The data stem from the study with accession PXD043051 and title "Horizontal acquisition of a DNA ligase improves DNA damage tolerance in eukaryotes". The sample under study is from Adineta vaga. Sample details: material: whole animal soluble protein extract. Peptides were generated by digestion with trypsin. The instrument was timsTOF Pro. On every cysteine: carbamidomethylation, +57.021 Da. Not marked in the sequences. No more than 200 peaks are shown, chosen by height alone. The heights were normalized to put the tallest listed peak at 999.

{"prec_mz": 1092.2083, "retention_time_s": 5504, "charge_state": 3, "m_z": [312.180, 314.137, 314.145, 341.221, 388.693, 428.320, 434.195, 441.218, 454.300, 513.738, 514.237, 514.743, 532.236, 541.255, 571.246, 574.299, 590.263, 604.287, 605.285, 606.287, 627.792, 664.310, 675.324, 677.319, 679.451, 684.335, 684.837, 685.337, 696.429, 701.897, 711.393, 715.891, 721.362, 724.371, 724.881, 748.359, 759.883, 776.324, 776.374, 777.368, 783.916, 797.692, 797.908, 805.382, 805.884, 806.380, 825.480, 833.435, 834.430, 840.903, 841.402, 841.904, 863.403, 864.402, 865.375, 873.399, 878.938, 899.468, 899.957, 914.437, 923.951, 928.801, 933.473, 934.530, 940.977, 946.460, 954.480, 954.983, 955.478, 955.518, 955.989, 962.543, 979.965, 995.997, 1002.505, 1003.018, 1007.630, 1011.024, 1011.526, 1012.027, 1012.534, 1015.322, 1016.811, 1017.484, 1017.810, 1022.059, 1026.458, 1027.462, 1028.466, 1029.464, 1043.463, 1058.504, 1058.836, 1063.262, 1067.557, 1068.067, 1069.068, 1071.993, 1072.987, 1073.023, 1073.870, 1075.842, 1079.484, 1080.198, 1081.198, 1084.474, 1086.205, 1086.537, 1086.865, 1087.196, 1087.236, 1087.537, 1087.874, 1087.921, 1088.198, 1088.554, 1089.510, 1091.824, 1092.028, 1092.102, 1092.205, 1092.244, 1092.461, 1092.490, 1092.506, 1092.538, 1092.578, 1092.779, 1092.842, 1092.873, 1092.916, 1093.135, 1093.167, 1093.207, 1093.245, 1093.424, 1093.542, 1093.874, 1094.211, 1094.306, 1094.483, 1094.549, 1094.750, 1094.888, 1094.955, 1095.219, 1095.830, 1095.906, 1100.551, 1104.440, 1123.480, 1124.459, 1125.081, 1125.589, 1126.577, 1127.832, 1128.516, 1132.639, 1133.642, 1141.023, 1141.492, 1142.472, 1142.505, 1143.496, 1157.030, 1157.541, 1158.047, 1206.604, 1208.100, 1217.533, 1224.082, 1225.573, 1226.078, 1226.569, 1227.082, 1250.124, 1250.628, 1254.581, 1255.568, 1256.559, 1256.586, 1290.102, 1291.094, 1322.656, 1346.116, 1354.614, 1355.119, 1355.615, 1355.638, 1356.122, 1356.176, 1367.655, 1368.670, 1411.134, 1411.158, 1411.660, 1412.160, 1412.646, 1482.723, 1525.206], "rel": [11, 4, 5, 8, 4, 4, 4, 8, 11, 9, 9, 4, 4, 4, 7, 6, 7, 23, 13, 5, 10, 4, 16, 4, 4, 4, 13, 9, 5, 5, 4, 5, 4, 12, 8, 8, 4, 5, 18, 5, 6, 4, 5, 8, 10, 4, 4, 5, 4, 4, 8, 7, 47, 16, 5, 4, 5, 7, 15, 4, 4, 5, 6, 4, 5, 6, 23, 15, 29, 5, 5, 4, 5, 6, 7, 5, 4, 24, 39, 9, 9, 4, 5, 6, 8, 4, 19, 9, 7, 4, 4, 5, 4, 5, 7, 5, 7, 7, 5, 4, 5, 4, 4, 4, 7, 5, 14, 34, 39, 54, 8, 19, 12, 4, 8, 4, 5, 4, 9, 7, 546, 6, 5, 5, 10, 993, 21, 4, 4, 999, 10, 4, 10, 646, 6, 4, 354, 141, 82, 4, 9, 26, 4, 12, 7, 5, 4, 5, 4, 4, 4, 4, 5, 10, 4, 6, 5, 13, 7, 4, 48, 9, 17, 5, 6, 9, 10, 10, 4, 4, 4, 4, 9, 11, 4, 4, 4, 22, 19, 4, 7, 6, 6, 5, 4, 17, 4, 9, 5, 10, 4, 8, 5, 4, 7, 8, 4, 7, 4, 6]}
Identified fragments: 312.180 = y(2) +HR, 441.218 = y(3) +E, 604.287 = y(4) +Y, 675.324 = y(5) +A, 776.374 = y(6) +T, 388.693 = y(6)++, 863.403 = y(7) +S, 1026.458 = y(8) +Y, 513.738 = y(8)++, 1141.492 = y(9) +D, 571.246 = y(9)++, 1254.581 = y(10) +I, 627.792 = y(10)++, 1367.655 = y(11) +L, 684.335 = y(11)++, 748.359 = y(12)++ +Q, 805.382 = y(13)++ +N, 840.903 = y(14)++ +A, 914.437 = y(15)++ +F, 1043.463 = y(17)++ +EE, 1071.993 = y(18)++ +G, 1128.516 = y(19)++ +I, 1157.030 = y(20)++ +G, 1225.573 = y(21)++ +H, 1290.102 = y(22)++ +E, 1354.614 = y(23)++ +E, 1411.158 = y(24)++ +L, 1016.811 = y(26)+++ +NI, 341.221 = b(3) +LLN, 454.300 = b(4) +I, 696.429 = b(6) +LE, 825.480 = b(7) +E, 962.543 = b(8) +H, 1132.639 = b(10) +GI, 724.371 = b(13)++ +GEE, 797.908 = b(14)++ +F, 833.435 = b(15)++ +A, 954.480 = b(17)++ +NQ, 1011.024 = b(18)++ +L, 1067.557 = b(19)++ +I, 1125.081 = b(20)++ +D, 1206.604 = b(21)++ +Y, 1250.124 = b(22)++ +S, 1123.480 = y(9)-H2O, 1124.459 = y(9)-NH3, 1346.116 = y(23)-NH3++, 1002.505 = b(18)-NH3++, 1086.205 = parent-H2O+++, 1086.537 = parent-NH3+++, 1092.205 = parent+++, 314.145 = internal ANQ, 514.237 = y(8)++ isotope, 514.743 = y(8)++ 2nd isotope, 605.285 = y(4) isotope, 606.287 = y(4) 2nd isotope, 805.884 = y(13)++ isotope, 806.380 = y(13)++ 2nd isotope, 841.402 = y(14)++ isotope, 841.904 = y(14)++ 2nd isotope, 864.402 = y(7) isotope, 954.983 = b(17)++ isotope, 955.478 = b(17)++ 2nd isotope, 1011.526 = b(18)++ isotope, 1012.027 = b(18)++ 2nd isotope, 1012.534 = b(18)++ 3rd isotope, 1027.462 = y(8) isotope, 1028.466 = y(8) 2nd isotope, 1029.464 = y(8) 3rd isotope, 1068.067 = b(19)++ isotope, 1086.865 = parent-NH3+++ isotope, 1087.196 = parent-NH3+++ 2nd isotope, 1087.537 = parent-NH3+++ 3rd isotope, 1125.589 = b(20)++ isotope, 1133.642 = b(10) isotope, 1142.505 = y(9) isotope, 1157.541 = y(20)++ isotope, 1158.047 = y(20)++ 2nd isotope, 1226.078 = y(21)++ isotope, 1250.628 = b(22)++ isotope, 1355.119 = y(23)++ isotope, 1355.615 = y(23)++ 2nd isotope, 1356.122 = y(23)++ 3rd isotope, 1368.670 = y(11) isotope, 1411.660 = y(24)++ isotope, 1412.160 = y(24)++ 2nd isotope
Rank 1: LLNILEEHGIGEEFANQLIDYSTAYEHR
Match probability: 99%
Other contenders: n/a
Modified residues: none | Formula: C146H220N38O48 | Error: +2.7 ppm | Share of listed intensity explained: 28% | Bond coverage: 24 of 27 | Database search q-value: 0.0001 | Neutral mass: 3273.603 Da | Residues whose order the peaks leave open: H27-R28